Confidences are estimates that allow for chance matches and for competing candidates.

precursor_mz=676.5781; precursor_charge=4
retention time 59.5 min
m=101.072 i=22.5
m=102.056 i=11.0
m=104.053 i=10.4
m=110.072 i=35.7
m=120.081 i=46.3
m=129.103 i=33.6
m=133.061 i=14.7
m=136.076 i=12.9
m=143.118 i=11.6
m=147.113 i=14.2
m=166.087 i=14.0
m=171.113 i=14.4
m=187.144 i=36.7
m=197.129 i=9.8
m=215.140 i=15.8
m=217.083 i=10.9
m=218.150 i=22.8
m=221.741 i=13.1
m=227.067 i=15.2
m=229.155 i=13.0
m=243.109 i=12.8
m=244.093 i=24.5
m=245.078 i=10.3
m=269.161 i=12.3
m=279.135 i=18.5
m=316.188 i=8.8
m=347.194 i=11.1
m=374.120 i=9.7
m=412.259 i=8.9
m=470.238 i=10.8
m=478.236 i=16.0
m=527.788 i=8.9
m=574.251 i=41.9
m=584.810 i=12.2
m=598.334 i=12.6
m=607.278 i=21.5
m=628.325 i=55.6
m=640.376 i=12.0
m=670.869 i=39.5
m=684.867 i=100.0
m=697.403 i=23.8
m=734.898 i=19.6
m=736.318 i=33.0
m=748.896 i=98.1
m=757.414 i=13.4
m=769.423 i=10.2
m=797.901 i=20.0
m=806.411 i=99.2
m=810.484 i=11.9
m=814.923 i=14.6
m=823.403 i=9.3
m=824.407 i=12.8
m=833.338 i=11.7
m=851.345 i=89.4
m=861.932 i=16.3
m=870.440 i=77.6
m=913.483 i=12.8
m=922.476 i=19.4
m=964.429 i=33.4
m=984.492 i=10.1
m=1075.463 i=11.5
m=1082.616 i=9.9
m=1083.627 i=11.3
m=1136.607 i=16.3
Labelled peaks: 101.072 = imm. Q; 102.056 = imm. E; 104.053 = imm. M; 129.103 = y1-H2O; 147.113 = y1; 217.083 = internal DE-CO; 218.150 = y2; 227.067 = internal DE-H2O; 244.093 = internal QD; 245.078 = internal DE; 347.194 = y3; 374.120 = internal DEE; 478.236 = y4; 527.788 = b8++; 584.810 = b9++; 607.278 = y5; 628.325 = b10++; 640.376 = b5; 684.867 = b11++; 736.318 = y6; 748.896 = b12++; 769.423 = b6; 797.901 = b13-NH3++; 806.411 = b13++; 833.338 = y7-H2O; 851.345 = y7; 861.932 = b14-NH3++; 870.440 = b14++; 964.429 = y8; 984.492 = b16++; 1075.463 = y9-NH3
Possible identities: {"LRQLEEERNSLQDQLDEEMEAK": "almost certain"}
Mods: none | Molecular formula: C110H183N33O44S | Monoisotopic mass: 2702.2817 Da | Share of listed intensity explained: 62% | Cleavages seen: 16 of 21 | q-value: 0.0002 | Protein's organism: Homo sapiens | Observed mass: 2702.283 Da | Residues the ladder does not order: L1-E5, E7-R8

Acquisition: Sample organism: Homo sapiens. Proteins were proteolysed with trypsin. Instrument | Q Exactive.